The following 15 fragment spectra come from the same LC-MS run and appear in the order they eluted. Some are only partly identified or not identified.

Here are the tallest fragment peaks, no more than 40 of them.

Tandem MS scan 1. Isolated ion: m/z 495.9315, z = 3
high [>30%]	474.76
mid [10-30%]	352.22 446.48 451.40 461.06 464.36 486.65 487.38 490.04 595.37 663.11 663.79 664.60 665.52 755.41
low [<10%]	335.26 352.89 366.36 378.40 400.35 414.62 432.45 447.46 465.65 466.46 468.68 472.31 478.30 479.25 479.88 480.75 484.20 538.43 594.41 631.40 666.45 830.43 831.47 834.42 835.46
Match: (+304.21)-AM(+15.99)AHC(+57.02)GSK(+304.21)
Reliability: favoured
Measured neutral mass: 1484.773 Da
Matched peaks:
b4^2+: 366.36
y4^2+: 378.40
b5^2+: 446.48
y1: 451.40
b6-H2O^2+: 465.65
b6^2+: 474.76
precursor-H2O^3+: 490.04
y2: 538.43
b3: 594.41
y3: 595.37
y4: 755.41

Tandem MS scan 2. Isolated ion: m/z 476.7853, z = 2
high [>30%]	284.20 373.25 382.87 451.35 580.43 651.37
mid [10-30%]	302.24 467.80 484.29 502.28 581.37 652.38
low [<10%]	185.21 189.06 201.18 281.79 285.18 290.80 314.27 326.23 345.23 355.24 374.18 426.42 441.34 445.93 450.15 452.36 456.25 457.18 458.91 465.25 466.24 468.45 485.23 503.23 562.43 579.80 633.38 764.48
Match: no peptide assigned
Measured neutral mass: 951.556 Da

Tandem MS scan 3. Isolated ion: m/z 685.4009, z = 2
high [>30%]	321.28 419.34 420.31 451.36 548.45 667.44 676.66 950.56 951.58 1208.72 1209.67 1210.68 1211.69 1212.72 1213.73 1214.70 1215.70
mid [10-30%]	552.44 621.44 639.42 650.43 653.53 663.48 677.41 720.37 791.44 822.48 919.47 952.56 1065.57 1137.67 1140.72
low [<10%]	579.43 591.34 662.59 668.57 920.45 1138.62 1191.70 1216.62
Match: (+304.21)-NPSQSTK(+304.21)
Reliability: uncertain
Measured neutral mass: 1368.787 Da
Matched peaks:
b1: 419.34
y1: 451.36
y2: 552.44
y3-H2O: 621.44
y3: 639.42
precursor-H2O^2+: 676.66
b6: 919.47
b6 M+1: 920.45
y6: 951.58
y6 M+1: 952.56

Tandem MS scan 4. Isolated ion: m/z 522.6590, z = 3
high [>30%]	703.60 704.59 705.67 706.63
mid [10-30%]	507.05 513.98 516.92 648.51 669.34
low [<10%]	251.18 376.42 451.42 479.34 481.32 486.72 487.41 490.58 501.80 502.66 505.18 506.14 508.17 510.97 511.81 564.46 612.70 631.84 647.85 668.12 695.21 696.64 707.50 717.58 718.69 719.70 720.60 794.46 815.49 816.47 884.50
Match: unidentified
Measured neutral mass: 1564.955 Da

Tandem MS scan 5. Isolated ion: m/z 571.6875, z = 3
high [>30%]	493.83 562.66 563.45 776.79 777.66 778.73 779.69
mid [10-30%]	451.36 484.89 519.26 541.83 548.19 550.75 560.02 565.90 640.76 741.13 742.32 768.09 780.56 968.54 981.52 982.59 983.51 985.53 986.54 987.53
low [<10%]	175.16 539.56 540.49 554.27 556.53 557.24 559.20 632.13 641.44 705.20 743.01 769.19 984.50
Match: (+304.21)-QEGGPGK(+304.21)K(+304.21)
Reliability: favoured
Measured neutral mass: 1712.041 Da
Matched peaks:
y1: 451.36
y4^2+: 519.26
y5^2+: 548.19
precursor-H2O^3+: 565.90
b7^2+ or y7-H2O^2+: 632.13
y7^2+: 640.76

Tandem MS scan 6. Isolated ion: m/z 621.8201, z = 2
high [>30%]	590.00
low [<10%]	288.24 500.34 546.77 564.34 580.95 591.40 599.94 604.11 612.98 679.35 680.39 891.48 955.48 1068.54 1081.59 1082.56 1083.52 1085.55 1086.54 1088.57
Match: (+304.21)-ATSDM(+15.99)ELR
Reliability: probable
Modifications: a TMTpro tag on the N-terminus and oxidation on M5
Chemical formula: C44[13C]7H88N12[15N]2O19S
Share of listed intensity explained: 15%
Measured neutral mass: 1241.626 Da
Matched peaks:
y2: 288.24
precursor-H2O^2+: 612.98
y5 or b4: 679.35
b6: 955.48
b7: 1068.54

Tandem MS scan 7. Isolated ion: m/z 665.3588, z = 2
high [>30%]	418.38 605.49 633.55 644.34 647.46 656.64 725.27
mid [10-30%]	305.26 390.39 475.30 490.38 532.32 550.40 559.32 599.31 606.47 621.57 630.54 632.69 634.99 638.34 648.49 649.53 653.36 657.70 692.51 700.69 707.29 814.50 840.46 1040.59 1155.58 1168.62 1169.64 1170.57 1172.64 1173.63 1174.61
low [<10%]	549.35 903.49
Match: (+304.21)-GQPLNPEDR
Reliability: favoured
Measured neutral mass: 1328.703 Da
Matched peaks:
b2: 490.38
a3: 559.32
precursor-H2O^2+: 656.64
b5: 814.50
y7: 840.46
b7: 1040.59
b8: 1155.58

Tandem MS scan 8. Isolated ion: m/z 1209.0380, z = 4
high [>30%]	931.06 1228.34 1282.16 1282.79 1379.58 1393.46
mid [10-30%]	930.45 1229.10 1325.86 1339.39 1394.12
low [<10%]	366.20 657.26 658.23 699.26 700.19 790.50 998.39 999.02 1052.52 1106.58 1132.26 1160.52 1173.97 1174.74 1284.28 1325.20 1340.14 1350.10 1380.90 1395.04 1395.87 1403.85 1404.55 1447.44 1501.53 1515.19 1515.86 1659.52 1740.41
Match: no reliable match
Measured neutral mass: 4832.123 Da

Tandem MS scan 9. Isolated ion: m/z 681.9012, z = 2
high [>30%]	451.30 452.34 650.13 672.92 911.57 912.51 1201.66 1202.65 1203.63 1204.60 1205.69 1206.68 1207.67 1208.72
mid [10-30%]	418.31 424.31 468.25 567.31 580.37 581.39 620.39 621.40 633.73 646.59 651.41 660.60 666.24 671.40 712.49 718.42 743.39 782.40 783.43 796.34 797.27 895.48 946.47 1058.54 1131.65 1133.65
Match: no confident match
Measured neutral mass: 1361.788 Da

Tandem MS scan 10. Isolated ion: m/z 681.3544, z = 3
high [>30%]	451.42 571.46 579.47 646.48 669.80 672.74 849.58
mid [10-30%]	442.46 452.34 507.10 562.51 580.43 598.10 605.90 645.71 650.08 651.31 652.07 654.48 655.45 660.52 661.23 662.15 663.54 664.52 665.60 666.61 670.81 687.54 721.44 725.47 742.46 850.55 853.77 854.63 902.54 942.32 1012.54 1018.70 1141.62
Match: unidentified
Measured neutral mass: 2041.041 Da

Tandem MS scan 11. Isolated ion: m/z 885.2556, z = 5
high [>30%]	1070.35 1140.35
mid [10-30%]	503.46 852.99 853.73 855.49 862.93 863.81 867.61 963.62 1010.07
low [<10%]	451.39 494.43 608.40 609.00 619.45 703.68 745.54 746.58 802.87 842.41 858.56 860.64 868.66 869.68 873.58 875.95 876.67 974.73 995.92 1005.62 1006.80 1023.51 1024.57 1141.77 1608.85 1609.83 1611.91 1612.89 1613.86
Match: not identified
Measured neutral mass: 4421.242 Da

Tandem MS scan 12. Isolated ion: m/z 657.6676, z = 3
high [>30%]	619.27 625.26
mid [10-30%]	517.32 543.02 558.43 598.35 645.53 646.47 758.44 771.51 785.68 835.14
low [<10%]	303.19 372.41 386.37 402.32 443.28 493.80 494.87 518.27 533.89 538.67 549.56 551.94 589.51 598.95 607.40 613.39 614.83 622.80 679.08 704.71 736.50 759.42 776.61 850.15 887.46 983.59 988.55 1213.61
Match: (+304.21)-NLGS(+79.97)INTELQDVQR
Reliability: secure
Modifications: a TMTpro tag on the N-terminus and phosphorylation on S4
Chemical formula: C73[13C]7H137N22[15N]2O31P
Share of listed intensity explained: 62%
Measured neutral mass: 1969.981 Da
Matched peaks:
y2: 303.19
y3: 402.32
b7-H3PO4^2+: 493.80
y8^2+: 494.87
y4: 517.32
y4 M+1: 518.27
b7-H2O^2+: 533.89
b7^2+ or y9-H2O^2+: 543.02
y9^2+: 551.94
b8-H3PO4^2+: 558.43
b3: 589.51
b8-H2O^2+: 598.35
b8^2+: 607.40
b9-H3PO4^2+: 614.83
precursor-H3PO4^3+: 625.26
y5: 645.53
y5 M+1: 646.47
b10-H3PO4^2+: 679.08
b11-H3PO4^2+: 736.50
y6: 758.44
y6 M+1: 759.42
b5-H3PO4: 771.51
b11^2+: 785.68
b12^2+: 835.14
b13-H3PO4^2+: 850.15
y7: 887.46
b6: 983.59
y8: 988.55
b8: 1213.61

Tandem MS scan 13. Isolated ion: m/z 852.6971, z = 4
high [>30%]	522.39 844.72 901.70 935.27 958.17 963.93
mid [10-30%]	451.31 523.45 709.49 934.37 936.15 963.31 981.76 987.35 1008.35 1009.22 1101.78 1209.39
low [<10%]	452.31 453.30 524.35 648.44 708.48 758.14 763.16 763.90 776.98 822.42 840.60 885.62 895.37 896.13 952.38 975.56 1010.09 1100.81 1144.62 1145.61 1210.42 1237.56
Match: none found
Measured neutral mass: 3406.759 Da

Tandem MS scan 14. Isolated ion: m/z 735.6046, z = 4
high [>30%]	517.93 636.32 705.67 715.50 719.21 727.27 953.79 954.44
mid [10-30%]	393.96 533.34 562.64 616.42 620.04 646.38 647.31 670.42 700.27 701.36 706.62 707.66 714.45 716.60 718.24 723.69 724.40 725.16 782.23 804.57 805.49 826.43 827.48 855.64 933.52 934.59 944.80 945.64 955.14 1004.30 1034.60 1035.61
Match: no peptide assigned
Measured neutral mass: 2938.389 Da

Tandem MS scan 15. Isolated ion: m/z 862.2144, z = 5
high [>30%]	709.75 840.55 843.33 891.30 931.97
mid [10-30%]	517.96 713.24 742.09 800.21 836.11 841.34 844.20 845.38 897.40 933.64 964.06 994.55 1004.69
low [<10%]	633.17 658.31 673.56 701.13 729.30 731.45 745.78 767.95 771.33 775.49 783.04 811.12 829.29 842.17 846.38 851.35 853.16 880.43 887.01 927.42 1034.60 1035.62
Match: unknown
Measured neutral mass: 4306.036 Da

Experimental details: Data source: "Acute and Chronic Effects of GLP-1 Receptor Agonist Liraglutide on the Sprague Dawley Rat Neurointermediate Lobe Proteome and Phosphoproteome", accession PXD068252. The sample is from Rattus norvegicus. The sample: material: neurointermediate lobe of pituitary; strain: Sprague Dawley; fraction: 12. Proteins were digested with trypsin. Fragment spectra were generated by CID and measured on Orbitrap Fusion Lumos. Fragment tolerance: 0.5 m/z.